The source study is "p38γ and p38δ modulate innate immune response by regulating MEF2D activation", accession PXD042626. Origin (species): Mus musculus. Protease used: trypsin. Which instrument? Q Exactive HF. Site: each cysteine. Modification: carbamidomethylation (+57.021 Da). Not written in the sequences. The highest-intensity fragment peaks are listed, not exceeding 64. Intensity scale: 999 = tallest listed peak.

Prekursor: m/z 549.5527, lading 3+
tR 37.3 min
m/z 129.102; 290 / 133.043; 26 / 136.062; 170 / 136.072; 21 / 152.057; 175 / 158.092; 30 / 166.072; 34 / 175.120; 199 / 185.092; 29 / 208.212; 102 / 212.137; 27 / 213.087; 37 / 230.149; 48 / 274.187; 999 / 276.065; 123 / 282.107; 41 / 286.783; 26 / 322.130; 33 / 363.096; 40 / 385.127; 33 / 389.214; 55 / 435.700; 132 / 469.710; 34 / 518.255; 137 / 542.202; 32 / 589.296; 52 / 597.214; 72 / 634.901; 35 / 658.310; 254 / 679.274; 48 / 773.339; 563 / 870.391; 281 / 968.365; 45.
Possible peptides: {"TKCDSSPDS(ph)AEDVR": "near certain"}
Mods: phosphorylation on S9 | Precursor mass error: +4.4 ppm | Share of listed intensity explained: 74% | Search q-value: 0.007
Annotated peaks:
| m/z | ion |
|---|---|
| 133.043 | C(cam) immonium |
| 158.092 | y(1)-NH3 |
| 175.120 | y(1) |
| 185.092 | SP internal |
| 212.137 | b(2)-H2O |
| 213.087 | PD internal |
| 230.149 | b(2) |
| 274.187 | y(2) |
| 276.065 | CD internal |
| 363.096 | CDS internal |
| 389.214 | y(3) |
| 435.700 | y(8)-H3PO4++ |
| 518.255 | y(4) |
| 589.296 | y(5) |
| 658.310 | y(6)-H3PO4 |
| 679.274 | b(6) |
| 773.339 | y(7)-H3PO4 |
| 870.391 | y(8)-H3PO4 |
| 968.365 | y(8) |